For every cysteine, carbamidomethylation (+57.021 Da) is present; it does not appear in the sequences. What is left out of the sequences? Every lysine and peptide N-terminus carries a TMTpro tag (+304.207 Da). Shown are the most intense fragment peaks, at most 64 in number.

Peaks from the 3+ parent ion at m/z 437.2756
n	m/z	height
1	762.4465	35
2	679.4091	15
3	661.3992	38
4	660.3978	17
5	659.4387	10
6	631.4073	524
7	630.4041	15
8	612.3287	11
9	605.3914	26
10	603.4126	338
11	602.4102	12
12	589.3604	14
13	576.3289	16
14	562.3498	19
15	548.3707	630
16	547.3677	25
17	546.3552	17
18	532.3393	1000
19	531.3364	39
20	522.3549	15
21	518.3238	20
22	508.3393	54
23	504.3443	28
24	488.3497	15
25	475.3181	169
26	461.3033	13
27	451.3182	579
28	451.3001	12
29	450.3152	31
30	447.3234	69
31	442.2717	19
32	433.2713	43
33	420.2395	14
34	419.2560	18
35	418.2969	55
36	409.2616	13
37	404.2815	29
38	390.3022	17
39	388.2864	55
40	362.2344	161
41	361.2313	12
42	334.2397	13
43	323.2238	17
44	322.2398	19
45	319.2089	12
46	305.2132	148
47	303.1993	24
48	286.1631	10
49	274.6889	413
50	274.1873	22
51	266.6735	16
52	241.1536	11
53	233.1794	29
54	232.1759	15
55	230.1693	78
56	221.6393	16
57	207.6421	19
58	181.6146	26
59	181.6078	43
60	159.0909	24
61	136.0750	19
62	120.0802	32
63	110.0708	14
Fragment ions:
* 451.32 = y1 +K
* 548.37 = y2 +P
* 274.69 = y2++
* 679.41 = y3 +M
* 362.23 = b1 +G
* 475.32 = b2 +I
* 532.34 = b3 +G
* 631.41 = b4 +V
* 762.45 = b5 +M
* 661.40 = y3-H2O
* 334.24 = a1
* 447.32 = a2
* 504.34 = a3
* 603.41 = a4
* 305.21 = intact tag
Proposed peptide: GIGVMPK
Assignment confidence: 0.90
Other candidates: GLGVMPK 0.05
Chemical formula: C47[13C]14H106N10[15N]4O14S | Precursor mass error: -2.7 ppm | Share of listed intensity explained: 79% | Bond coverage: 6 of 6

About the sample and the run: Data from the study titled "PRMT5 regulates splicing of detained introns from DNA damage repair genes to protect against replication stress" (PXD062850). The specimen is from Homo sapiens. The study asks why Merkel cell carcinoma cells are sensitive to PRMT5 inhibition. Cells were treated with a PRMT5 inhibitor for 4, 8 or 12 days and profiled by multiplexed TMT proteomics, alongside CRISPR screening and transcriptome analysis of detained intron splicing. Experimental condition: material: Merkel cell carcinoma cells. For digestion, trypsin was used. Instrument = Orbitrap Eclipse; fragmentation = HCD.